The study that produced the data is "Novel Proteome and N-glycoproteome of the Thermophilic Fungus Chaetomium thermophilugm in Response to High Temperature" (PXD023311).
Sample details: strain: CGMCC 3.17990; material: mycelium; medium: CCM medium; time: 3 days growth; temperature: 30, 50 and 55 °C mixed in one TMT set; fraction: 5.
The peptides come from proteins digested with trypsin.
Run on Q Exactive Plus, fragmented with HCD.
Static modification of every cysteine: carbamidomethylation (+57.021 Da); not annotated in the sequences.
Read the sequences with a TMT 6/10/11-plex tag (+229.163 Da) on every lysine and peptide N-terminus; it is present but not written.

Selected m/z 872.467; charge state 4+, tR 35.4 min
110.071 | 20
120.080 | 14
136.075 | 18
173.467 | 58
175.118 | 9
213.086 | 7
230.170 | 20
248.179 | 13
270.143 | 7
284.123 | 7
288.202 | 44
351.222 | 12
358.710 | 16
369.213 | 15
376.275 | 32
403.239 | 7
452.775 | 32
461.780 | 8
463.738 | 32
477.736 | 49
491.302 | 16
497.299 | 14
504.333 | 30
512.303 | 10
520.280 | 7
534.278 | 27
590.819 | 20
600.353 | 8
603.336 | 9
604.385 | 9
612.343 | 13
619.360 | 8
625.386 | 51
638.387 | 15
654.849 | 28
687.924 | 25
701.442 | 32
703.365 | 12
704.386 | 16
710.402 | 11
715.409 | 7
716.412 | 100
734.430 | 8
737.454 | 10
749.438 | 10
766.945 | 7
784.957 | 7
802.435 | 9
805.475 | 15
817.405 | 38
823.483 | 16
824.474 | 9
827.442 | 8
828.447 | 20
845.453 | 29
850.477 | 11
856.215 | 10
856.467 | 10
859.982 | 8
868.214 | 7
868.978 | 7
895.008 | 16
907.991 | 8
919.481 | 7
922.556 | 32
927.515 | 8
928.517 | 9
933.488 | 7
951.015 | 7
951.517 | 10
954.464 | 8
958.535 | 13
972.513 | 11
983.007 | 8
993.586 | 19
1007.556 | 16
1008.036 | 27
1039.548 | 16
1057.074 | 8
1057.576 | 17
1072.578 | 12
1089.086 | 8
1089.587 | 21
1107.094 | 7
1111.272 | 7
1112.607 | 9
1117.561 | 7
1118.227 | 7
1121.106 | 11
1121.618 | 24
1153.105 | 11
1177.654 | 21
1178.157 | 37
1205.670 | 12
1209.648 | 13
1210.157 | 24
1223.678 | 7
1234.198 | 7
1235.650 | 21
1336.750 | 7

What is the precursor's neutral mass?
With 1.00728 as the proton mass, (m/z − 1.00728) × 4 = 3485.839 Da.

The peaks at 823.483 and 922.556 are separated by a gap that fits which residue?
They sit 99.073 apart, and that matches valine (V) (residue mass 99.068).

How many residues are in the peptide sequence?
The peptide has 28 residues.

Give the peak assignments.
716.412	y4
625.386	b4
922.556	b7
376.275	y1
504.333	y2
845.453	y5
1235.650	y8
230.170	whole tag
993.586	b8
136.075	immonium Y
823.483	b6
358.710	y4^2
369.213	internal PTVA
805.475	b6-H2O
120.080	immonium F
958.535	y6
1072.578	y7
1205.670	b10-H2O
512.303	b3
802.435	y12^2
827.442	y5-H2O
619.360	y3
270.143	internal PTA
1223.678	b10
868.214	parent-NH3^4
1336.750	b11

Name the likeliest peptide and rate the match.
1. GPQLPTVAETLTLDAFPTAVYNLEPDQK (confidence 90%)

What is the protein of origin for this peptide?
AB hydrolase-1 domain-containing protein (CTHT_0018080, G0S2Q4, Chaetomium thermophilum), residues 8 to 35.

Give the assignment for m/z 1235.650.
At m/z 1235.650 the ion is y8, which denotes the last 8 residues (YNLEPDQK), charge 1+.

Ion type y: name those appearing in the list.
y1, y2, y3, y4, y5, y6, y7, y8 and y12.

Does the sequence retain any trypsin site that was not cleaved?
It has none.